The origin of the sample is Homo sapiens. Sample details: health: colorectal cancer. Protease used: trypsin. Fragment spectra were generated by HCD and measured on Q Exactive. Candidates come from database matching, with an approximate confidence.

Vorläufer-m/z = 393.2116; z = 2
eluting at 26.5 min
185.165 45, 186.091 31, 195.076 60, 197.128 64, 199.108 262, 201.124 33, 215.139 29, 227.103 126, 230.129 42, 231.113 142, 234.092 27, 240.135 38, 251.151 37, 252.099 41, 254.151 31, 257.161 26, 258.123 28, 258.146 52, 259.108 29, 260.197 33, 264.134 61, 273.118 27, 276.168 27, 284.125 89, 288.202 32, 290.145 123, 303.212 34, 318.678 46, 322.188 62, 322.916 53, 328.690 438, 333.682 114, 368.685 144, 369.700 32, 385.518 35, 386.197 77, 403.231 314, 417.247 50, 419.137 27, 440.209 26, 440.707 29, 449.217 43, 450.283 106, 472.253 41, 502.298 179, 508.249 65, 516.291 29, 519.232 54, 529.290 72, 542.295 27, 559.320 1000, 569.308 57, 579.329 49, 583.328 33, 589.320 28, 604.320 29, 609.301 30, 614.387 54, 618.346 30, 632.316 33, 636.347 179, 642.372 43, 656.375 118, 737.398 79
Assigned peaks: no assignments
Suggested sequence: not identified